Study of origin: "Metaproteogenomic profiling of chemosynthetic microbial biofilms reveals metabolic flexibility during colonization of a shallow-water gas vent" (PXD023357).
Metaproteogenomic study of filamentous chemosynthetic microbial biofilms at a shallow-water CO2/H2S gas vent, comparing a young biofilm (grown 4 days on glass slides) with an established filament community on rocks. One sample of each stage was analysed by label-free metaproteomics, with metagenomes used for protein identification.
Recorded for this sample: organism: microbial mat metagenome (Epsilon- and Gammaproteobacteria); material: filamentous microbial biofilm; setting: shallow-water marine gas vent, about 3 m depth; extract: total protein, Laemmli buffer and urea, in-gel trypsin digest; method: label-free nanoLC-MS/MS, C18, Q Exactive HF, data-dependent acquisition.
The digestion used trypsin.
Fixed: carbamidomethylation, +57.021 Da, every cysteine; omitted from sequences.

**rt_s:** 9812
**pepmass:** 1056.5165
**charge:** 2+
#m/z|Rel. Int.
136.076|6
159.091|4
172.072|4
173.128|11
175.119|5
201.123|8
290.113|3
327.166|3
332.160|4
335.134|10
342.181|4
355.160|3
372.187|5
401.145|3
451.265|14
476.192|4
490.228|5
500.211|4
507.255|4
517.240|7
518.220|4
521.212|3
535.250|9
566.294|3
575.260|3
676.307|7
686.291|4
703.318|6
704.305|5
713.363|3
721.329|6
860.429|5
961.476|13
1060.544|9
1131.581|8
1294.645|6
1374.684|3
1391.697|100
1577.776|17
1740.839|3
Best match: TVGNYWPYAVTFFD(+14.02)YVR
Confidence: fair
Other contenders: TVGNYWPYAVTFFDYVR(+14.02) (speculative)
Localization is not certain.
Neutral mass: 2111.018 Da
Ions assigned (top candidate): 1391.697 -> y11 | 1577.776 -> y12 | 961.476 -> y7 | 173.128 -> a2 | 335.134 -> internal-GNY | 1060.544 -> y8 | 535.250 -> b5 | 1131.581 -> y9 | 201.123 -> b2 | 517.240 -> b5-H2O | 136.076 -> immonium Y | 1294.645 -> y10 | 721.329 -> b6 | 703.318 -> b6-H2O | 175.119 -> y1 | 372.187 -> b4 | 704.305 -> b6-NH3 | 860.429 -> y6 | 159.091 -> immonium W | 518.220 -> b5-NH3 | 172.072 -> internal-GN | 332.160 -> internal-PYA | 507.255 -> a5 | 355.160 -> b4-NH3 | 713.363 -> y5 | 566.294 -> y4 | 521.212 -> internal-GNYW | 1740.839 -> y13